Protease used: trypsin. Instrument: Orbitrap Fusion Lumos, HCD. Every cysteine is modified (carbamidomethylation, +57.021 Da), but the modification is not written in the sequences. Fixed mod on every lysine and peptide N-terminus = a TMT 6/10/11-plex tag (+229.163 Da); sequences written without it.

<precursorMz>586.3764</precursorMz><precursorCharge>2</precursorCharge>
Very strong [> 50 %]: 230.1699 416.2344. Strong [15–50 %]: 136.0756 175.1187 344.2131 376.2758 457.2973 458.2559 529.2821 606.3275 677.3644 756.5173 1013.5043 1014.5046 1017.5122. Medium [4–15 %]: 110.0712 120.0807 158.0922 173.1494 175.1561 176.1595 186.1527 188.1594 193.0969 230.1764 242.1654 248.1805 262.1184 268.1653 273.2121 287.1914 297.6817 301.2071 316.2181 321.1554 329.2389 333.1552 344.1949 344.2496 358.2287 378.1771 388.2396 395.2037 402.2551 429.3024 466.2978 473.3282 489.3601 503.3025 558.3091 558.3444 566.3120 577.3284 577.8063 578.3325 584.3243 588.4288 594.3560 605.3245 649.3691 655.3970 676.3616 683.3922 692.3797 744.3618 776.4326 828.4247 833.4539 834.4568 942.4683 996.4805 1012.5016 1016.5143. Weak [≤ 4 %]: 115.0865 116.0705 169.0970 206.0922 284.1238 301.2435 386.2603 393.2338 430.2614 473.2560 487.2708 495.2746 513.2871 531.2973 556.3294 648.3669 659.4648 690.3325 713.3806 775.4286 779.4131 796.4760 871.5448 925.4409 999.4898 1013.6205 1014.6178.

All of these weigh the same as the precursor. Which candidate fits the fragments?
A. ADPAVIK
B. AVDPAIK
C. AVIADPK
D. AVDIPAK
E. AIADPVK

Chosen: A (ADPAVIK). The number of matched b and y ions is 12 for A, 6 for B, 5 for C, 4 for D and 5 for E.

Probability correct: 99%
Fragment annotation: cleaved tag at 230.1699; a1 at 273.2121; b1 at 301.2071; y1 at 376.2758; a2 at 388.2396; b2 at 416.2344; y2 at 489.3601; b3-H2O at 495.2746; b3 at 513.2871; a4 at 556.3294; b4-H2O at 566.3120; b4 at 584.3243; y3 at 588.4288; a5 at 655.3970; y4 at 659.4648; b5 at 683.3922; y5 at 756.5173; b6 at 796.4760; y6 at 871.5448
Likely co-fragmented peptide: NNFAVGYR [z=2] - y1 at 175.1187; y3 at 395.2037; b2 at 458.2559; b3 at 605.3245; b4 at 676.3616; b5 at 775.4286